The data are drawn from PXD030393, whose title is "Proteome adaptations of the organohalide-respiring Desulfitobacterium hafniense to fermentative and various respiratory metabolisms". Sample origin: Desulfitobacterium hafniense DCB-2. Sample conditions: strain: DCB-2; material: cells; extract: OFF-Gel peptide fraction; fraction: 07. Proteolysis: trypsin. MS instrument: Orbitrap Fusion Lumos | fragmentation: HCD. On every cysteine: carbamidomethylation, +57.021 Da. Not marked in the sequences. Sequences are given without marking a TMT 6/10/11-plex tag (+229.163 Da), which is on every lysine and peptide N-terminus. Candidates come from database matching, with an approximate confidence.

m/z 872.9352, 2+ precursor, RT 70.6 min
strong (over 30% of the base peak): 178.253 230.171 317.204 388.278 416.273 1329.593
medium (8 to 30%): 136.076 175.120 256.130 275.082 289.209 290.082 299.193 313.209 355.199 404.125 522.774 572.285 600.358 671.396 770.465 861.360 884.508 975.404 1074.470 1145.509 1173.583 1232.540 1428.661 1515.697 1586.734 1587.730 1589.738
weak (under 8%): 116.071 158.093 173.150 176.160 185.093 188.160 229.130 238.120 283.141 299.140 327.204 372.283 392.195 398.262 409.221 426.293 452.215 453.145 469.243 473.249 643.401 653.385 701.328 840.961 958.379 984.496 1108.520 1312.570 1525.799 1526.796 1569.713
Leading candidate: SVPSAVNCEYYAR (confidence 99%)
Modifications: only the fixed ones | Elemental formula: C73[13C]4H118N19[15N]O24S | Monoisotopic mass: 1743.8453 Da | Mass error: +6.0 ppm | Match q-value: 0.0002 | From protein: Replicative DNA helicase (Dhaf_4929, B8G0I7) | Residues: 92-104 | Organism: Desulfitobacterium hafniense | Neutral mass: 1743.856 Da
Assignments: 136.076 [imm. Y], 158.093 [y1-NH3], 175.120 [y1], 185.093 [internal PS], 229.130 [y2-NH3], 230.171 [tag ion], 238.120 [internal PSA-H2O], 256.130 [internal PSA], 275.082 [internal NC], 289.209 [a1], 290.082 [internal CE], 317.204 [b1], 355.199 [internal VPSA], 388.278 [a2], 392.195 [y3-NH3], 398.262 [b2-H2O], 404.125 [internal NCE], 409.221 [y3], 416.273 [b2], 453.145 [internal CEY], 469.243 [internal PSAVN], 572.285 [y4], 600.358 [b4], 643.401 [a5], 653.385 [b5-H2O], 671.396 [b5], 701.328 [y5], 770.465 [b6], 861.360 [y6], 884.508 [b7], 958.379 [y7-NH3], 975.404 [y7], 1074.470 [y8], 1145.509 [y9], 1173.583 [b9], 1232.540 [y10], 1312.570 [y11-NH3], 1329.593 [y11], 1428.661 [y12]